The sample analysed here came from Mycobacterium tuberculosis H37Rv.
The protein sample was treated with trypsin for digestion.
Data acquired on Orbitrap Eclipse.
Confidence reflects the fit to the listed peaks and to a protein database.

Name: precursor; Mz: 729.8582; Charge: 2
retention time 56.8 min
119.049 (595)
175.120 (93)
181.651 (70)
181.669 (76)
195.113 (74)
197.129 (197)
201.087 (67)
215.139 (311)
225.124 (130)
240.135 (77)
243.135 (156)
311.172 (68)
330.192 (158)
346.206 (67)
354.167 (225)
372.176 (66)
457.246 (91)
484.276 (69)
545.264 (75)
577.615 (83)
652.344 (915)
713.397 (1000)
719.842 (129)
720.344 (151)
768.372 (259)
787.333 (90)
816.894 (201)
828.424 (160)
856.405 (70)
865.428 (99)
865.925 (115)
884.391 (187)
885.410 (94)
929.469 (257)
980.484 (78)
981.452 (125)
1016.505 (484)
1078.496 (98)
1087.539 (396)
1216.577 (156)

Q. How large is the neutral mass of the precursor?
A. First m/z − 1.00728, then × 2: 1457.702 Da.

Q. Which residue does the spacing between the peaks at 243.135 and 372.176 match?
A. Spacing 129.041 -> glutamate (E), residue mass 129.043.

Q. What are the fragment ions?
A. [(175.120, "y1"), (713.397, "y6"), (828.424, "y7"), (929.469, "y8"), (1016.505, "y9"), (1087.539, "y10"), (1216.577, "y11"), (243.135, "b2"), (372.176, "b3"), (225.124, "b2-H2O"), (354.167, "b3-H2O"), (215.139, "a2"), (201.087, "int. EA")]

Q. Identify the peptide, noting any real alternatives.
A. ELEASTDPQELAR (prob. 99%)

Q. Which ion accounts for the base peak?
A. At m/z 713.397 the ion is y6, which denotes the last 6 residues (PQELAR), charge 1+.

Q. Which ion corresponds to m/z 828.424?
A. It is y7 at m/z 828.424: the last 7 residues (DPQELAR), charge 1+.

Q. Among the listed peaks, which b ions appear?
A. b2 and b3.